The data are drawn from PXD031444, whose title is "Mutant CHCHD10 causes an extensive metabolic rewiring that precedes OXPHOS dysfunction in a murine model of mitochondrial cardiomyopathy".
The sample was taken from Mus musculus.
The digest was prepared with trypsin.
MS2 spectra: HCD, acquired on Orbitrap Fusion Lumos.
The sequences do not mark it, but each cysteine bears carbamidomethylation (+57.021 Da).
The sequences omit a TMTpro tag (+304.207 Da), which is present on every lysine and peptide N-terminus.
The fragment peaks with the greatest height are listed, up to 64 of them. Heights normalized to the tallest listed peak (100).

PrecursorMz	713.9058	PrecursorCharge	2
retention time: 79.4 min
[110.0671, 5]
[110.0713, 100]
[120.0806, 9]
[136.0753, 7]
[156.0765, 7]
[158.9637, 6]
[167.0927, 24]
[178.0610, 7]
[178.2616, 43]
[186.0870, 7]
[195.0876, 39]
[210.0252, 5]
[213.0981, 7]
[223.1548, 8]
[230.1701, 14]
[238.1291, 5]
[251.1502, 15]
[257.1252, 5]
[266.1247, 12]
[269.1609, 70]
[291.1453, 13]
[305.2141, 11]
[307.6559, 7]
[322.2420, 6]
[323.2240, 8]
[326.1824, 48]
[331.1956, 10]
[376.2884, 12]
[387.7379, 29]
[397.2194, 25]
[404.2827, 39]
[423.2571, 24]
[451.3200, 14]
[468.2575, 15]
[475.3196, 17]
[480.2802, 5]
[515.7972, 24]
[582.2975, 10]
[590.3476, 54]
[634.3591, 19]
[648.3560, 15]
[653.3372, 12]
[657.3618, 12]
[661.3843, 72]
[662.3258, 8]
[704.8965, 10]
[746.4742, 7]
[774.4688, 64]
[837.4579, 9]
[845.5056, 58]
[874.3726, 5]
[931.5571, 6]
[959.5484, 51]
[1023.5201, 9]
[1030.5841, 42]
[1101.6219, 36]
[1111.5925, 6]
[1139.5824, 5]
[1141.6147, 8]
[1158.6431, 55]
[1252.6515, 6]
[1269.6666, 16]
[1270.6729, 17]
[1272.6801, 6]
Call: VADALANAAGHL - very strong, 99%
Modified residues: only the fixed ones | Formula: C56[13C]7H104N16[15N]2O19 | Precursor error: +4.9 ppm | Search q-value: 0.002
Peak identities: 110.0713 imm(H) | 167.0927 internal GH-CO | 186.0870 internal AN | 195.0876 internal GH | 251.1502 y(2)-H2O | 257.1252 internal ANA | 266.1247 internal AGH | 269.1609 y(2) | 305.2141 cleaved tag | 326.1824 y(3) | 376.2884 a(1) | 397.2194 y(4) | 404.2827 b(1) | 468.2575 y(5) | 475.3196 b(2) | 582.2975 y(6) | 590.3476 b(3) | 648.3560 b(11)++ | 653.3372 y(7) | 661.3843 b(4) | 704.8965 precursor-H2O++ | 746.4742 a(5) | 774.4688 b(5) | 837.4579 y(9) | 845.5056 b(6) | 931.5571 a(7) | 959.5484 b(7) | 1023.5201 y(11) | 1030.5841 b(8) | 1101.6219 b(9) | 1141.6147 b(10)-NH3 | 1158.6431 b(10)